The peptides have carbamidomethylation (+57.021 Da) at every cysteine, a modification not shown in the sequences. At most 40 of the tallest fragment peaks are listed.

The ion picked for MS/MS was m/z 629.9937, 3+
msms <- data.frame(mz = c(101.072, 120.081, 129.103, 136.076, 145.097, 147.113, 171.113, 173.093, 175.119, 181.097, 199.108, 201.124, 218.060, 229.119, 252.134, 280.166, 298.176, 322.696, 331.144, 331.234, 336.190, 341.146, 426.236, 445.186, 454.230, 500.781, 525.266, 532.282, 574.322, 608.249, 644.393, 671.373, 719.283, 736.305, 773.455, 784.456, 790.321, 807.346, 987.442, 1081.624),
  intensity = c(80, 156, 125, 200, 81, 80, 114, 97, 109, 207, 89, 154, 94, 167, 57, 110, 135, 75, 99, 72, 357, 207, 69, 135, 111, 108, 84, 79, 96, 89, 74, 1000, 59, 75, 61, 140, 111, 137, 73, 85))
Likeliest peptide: CGINYQAPTVIPGADLAK
Est. probability: 99%
PTMs: only the fixed ones; Monoisotopic mass: 1886.9560 Da; Matched intensity: 82%; Backbone bonds with an ion: 11 of 17; Precursor neutral mass: 1886.959 Da
Annotated peaks: 147.113 is y1; 331.234 is y3; 574.322 is y6; 671.373 is y7; 336.190 is y7 2+; 784.456 is y8; 1081.624 is y11; 218.060 is b2; 331.144 is b3; 445.186 is b4; 608.249 is b5; 736.305 is b6; 807.346 is b7; 129.103 is y1-H2O; 201.124 is y2-NH3; 719.283 is b6-NH3; 790.321 is b7-NH3; 987.442 is b9-H2O; 171.113 is int(GI); 181.097 is int(PT-H2O); 199.108 is int(PT); 229.119 is int(DL); 280.166 is int(PTV-H2O); 298.176 is int(PTV); 341.146 is int(PGAD); 454.230 is int(PGADL); 525.266 is int(PGADLA); 101.072 is immonium Q; 136.076 is immonium Y

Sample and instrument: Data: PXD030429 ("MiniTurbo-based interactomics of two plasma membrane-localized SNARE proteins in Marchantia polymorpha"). The sample comes from Marchantia polymorpha. Cleavage enzyme: trypsin. Spectra from Q Exactive, fragmentation method HCD.